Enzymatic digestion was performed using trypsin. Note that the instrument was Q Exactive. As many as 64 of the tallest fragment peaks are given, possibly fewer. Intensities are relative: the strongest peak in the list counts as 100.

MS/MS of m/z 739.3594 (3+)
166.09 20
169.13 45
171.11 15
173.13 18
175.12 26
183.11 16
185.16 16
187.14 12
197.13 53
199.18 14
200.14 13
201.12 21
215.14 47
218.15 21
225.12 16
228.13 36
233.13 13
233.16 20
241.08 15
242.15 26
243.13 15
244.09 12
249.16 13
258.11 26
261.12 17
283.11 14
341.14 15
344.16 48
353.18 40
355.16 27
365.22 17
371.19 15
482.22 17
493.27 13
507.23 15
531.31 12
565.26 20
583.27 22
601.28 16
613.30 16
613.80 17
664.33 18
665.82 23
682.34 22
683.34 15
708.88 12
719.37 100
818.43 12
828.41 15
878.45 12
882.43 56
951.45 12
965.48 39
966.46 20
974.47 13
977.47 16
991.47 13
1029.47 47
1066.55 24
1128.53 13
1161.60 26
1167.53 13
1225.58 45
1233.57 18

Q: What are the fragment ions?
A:
ion	m/z
y2 +AK	218.15
y3 +F	365.22
y3^2	183.11
y4 +Q	493.27
y6 +PE	719.37
y7 +Y	882.43
y8 +M[Oxidation]	1029.47
y9 +V	1128.53
y10 +P	1225.58
y10^2	613.30
b2 +EL	243.13
b3 +Q	371.19
b5 +ET	601.28
b7 +VQ	828.41
b8 +Y	991.47
y2-18	200.14
y2-17	201.12
y10-64	1161.60
b2-18	225.12
b3-18	353.18
b4-18	482.22
b5-18	583.27
b6-18	682.34
a2	215.14
internal PV-28	169.13
internal PV	197.13
internal VQ	228.13
internal YP-28	233.13
internal LQ	242.15
internal QE	258.11
internal YP	261.12
internal PVM[Oxidation]	344.16
internal PEQ	355.16
internal YPVM[Oxidation]	507.23
y10^2+i	613.80

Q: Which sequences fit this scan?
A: ELQETVQYPVM[Oxidation]YPEQFAK (0.99)

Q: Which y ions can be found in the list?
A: y2, y3, y4, y6, y7, y8, y9 and y10.

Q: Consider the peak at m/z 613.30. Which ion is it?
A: The peak at m/z 613.30 is y10^2: the last 10 residues (PVMYPEQFAK), charge 2+.